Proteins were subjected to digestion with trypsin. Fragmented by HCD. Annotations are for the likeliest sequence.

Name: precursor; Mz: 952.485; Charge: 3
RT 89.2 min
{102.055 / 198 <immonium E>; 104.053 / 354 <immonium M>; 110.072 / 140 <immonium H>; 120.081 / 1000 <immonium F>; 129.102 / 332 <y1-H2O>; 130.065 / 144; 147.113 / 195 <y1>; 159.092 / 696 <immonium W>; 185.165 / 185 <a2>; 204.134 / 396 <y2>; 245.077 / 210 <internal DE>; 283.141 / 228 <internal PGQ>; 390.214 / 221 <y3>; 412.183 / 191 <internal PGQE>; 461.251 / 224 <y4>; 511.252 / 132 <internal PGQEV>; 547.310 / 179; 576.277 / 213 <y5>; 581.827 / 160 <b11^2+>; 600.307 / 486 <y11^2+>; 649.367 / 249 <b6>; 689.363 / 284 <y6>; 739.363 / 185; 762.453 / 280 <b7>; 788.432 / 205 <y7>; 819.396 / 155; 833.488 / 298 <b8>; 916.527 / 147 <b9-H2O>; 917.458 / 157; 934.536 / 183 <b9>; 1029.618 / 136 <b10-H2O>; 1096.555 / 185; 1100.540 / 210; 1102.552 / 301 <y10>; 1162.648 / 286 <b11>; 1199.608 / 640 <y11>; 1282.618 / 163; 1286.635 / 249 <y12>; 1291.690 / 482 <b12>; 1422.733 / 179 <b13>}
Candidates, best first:
1. IVGEHLLATLDEMFSPGQEVLDAWGK (0.99)
PTMs: none
Theoretical neutral mass: 2854.4211 Da
Share of listed intensity explained: 87%
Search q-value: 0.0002
Residues the ladder does not order: I1-L6, L10-D11, G17-E19